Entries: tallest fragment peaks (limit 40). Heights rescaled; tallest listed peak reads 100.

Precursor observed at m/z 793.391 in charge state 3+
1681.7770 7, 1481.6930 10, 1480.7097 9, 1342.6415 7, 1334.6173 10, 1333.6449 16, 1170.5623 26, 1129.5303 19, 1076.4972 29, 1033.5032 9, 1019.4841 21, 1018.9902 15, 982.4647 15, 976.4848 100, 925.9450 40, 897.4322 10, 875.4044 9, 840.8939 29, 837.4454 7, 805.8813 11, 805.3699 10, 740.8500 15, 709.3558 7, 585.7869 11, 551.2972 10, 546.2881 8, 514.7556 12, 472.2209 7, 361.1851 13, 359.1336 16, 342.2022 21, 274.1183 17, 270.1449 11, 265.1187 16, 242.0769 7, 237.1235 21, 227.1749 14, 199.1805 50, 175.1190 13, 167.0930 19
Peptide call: LIDWGLAEFYH[Carbamidomethyl]PAQEYNVR [0.75] or something else [0.25]
Ions assigned: 175.1190 -> y1, 199.1805 -> a2, 227.1749 -> b2, 342.2022 -> b3, 359.1336 -> internal DWG, 472.2209 -> internal IDWG, 551.2972 -> y4, 585.7869 -> y9 2+, 740.8500 -> y11 2+, 805.3699 -> y12 2+, 840.8939 -> y13 2+, 897.4322 -> y14 2+, 925.9450 -> y15 2+, 976.4848 -> y8, 1018.9902 -> y16 2+, 1019.4841 -> y16 2+ 13C, 1076.4972 -> y17 2+, 1170.5623 -> y9, 1333.6449 -> y10, 1480.7097 -> y11, 1681.7770 -> b14-NH3

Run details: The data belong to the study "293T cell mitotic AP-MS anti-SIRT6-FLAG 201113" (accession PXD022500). The sample comes from Homo sapiens. Proteolysis: trypsin. Which instrument and fragmentation? Q Exactive HF and HCD.